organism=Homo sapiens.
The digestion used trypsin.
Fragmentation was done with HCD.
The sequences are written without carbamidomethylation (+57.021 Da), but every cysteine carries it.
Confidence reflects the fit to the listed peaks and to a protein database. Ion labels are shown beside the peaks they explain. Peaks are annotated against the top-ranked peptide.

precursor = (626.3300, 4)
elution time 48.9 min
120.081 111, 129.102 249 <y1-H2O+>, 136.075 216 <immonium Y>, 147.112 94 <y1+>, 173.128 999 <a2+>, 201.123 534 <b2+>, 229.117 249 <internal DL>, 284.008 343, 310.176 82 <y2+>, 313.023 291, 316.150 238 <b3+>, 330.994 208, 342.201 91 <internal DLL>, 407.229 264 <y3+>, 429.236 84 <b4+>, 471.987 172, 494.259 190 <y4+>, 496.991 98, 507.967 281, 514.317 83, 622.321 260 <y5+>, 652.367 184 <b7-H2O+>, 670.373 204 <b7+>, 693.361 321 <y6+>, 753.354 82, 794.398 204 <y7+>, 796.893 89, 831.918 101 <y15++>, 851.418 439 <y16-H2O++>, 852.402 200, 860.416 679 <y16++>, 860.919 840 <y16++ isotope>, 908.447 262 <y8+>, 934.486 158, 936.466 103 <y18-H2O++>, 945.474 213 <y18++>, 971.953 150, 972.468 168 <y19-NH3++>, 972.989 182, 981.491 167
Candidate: TVDLLAGLGAERPETANTAQSPYK
ID confidence: 90%
Mass error: +5.9 ppm
Intensity explained: 74%
Backbone bonds with an ion: 15 of 23
From protein: Trafficking protein particle complex subunit 10 (TRAPPC10, P48553)
Neutral mass: 2501.291 Da
Order not shown by the fragments: T1-V2, L5-A6, A10-A16